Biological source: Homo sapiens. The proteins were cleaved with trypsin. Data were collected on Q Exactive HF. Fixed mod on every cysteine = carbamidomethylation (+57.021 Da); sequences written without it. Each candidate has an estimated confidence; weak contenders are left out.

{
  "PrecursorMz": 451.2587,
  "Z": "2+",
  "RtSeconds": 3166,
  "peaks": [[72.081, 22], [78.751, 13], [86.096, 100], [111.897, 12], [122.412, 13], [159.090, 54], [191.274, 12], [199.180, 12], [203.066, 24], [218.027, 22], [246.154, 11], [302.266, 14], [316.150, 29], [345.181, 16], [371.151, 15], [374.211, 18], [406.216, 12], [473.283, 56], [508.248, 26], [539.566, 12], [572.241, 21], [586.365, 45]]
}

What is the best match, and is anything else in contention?
DSLLNIAR (prob. 98%)

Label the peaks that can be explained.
{"86.096": "immonium L/I", "203.066": "b2", "246.154": "y2", "316.150": "b3", "473.283": "y4", "586.365": "y5"}

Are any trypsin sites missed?
Count: 0.

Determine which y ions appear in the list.
y2, y4 and y5.

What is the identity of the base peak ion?
Identity of m/z 86.096: immonium L/I - the immonium ion of leucine or isoleucine.

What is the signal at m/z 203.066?
The ion observed at m/z 203.066 is b2. It represents the first 2 residues (DS), charge 1+.